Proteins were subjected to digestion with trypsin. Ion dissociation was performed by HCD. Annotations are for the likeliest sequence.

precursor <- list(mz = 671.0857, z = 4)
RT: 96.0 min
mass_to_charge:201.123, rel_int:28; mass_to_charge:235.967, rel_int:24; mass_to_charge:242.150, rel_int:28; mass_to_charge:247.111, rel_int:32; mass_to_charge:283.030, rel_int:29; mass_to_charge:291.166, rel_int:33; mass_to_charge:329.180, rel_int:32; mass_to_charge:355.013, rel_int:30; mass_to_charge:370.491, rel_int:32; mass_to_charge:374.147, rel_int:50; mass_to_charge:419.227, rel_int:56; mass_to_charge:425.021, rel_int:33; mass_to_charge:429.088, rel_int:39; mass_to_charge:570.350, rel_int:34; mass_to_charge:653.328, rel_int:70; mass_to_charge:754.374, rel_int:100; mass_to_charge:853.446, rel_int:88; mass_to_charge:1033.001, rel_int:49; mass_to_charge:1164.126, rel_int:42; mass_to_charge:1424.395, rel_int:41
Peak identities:
- 291.17: y3 +SGK
- 419.23: y5 +GA
- 653.33: y7 +SF
- 754.37: y8 +T
- 853.45: y9 +V
- 374.15: b3 +MNQ
- 201.12: internal LS
- 242.15: internal QI
Candidates:
#1 MNQIDEDATLSQLANALVTSFGASGK [uncertain, 60%]
#2 anything else [uncertain, 40%]